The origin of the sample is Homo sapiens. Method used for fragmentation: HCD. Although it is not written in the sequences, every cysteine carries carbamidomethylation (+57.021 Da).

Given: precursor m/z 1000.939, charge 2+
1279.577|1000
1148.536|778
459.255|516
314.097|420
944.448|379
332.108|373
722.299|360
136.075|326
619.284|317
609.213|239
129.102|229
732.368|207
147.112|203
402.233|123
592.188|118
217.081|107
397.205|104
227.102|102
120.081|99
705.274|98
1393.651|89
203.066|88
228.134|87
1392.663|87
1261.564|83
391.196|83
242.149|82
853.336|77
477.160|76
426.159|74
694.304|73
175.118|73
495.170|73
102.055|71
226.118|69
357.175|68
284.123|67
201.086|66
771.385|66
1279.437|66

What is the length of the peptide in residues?
Length: 18 residues.

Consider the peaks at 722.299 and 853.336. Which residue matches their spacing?
Here the gap is 131.037, a match for methionine (M) with its residue mass of 131.040.

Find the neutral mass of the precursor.
Mass (neutral) 1999.863 Da, computed as (m/z − 1.00728) × 2.

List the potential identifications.
DSEYNIMFGPDICGPGTK
Assignment confidence: 99%
Lower-ranked matches: none found

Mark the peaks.
imm. E at 102.055, imm. F at 120.081, y1-H2O at 129.102, imm. Y at 136.075, y1 at 147.112, b2 at 203.066, SE internal at 217.081, NI internal at 228.134, b3-H2O at 314.097, b3 at 332.108, YNI internal at 391.196, y4 at 402.233, y5 at 459.255, b4-H2O at 477.160, b4 at 495.170, b5-NH3 at 592.188, b5 at 609.213, y6 at 619.284, a6 at 694.304, b6-NH3 at 705.274, b6 at 722.299, y7 at 732.368, b7 at 853.336, y9 at 944.448, y11 at 1148.536, y12-H2O at 1261.564, y12 at 1279.577, y13 at 1392.663

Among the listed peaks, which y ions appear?
y1, y4, y5, y6, y7, y9, y11, y12 and y13.

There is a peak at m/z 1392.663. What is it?
For m/z 1392.663, the assignment is y13: the last 13 residues (IMFGPDICGPGTK), charge 1+.

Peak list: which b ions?
b2, b3, b4, b5, b6 and b7.

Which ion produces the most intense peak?
You are looking at y12 at m/z 1279.577, which corresponds to the last 12 residues (MFGPDICGPGTK), charge 1+.